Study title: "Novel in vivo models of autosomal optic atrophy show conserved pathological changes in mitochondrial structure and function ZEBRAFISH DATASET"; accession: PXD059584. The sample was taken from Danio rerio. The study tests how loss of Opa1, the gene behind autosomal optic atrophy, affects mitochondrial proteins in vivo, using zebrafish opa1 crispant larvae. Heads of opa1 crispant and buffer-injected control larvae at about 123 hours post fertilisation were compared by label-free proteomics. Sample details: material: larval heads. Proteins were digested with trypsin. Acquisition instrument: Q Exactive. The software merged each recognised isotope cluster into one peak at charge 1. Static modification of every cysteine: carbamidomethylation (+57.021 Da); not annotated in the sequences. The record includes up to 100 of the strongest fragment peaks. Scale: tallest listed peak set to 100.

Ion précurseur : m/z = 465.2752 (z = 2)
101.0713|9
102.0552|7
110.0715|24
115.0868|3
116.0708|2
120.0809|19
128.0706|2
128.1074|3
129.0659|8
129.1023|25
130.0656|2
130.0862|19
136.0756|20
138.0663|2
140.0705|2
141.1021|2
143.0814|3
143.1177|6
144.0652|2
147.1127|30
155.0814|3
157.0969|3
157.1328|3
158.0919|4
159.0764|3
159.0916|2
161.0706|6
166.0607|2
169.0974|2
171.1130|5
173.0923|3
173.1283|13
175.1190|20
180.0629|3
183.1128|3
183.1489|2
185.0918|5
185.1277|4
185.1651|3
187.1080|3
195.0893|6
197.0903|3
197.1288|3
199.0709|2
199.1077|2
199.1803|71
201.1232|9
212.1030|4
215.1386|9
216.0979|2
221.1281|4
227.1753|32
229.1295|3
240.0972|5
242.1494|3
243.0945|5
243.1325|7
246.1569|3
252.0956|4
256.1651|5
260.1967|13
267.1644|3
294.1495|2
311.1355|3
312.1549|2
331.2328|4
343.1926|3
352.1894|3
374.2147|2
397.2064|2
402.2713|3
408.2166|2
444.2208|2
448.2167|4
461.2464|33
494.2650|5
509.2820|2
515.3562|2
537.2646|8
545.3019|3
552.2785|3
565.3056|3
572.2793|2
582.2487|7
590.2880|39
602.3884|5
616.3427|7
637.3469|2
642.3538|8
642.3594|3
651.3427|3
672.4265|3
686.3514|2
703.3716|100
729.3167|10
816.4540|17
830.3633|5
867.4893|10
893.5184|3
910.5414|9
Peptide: LLLESQAR, probability 99%
Modifications: none | Formula: C40H72N12O13 | Calculated mass: 928.5342 Da | Matched intensity: 45% | Backbone bonds with an ion: 7 of 7 | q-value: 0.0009 | Source protein: Bifunctional phosphoribosylaminoimidazole carboxylase/phosphoribosylaminoimidazole succinocarboxamide synthetase isoform X1 (paics, A0AB32TF25) | Protein positions: 875-882 | Organism: Danio rerio | Residues the ladder does not order: none
Peak labels: [(703.3716, "y_6"), (199.1803, "a_2"), (590.2880, "y_5"), (461.2464, "y_4"), (227.1753, "b_2"), (175.1190, "y_1"), (816.4540, "y_7"), (215.1386, "internal-LE-CO"), (101.0713, "imm. Q"), (102.0552, "imm. E"), (243.1325, "internal-LE"), (158.0919, "y_1-NH3"), (246.1569, "y_2"), (229.1295, "y_2-NH3"), (352.1894, "y_6^2"), (572.2793, "y_5-H2O"), (374.2147, "y_3"), (216.0979, "internal-SQ"), (444.2208, "y_4-NH3"), (686.3514, "y_6-NH3")]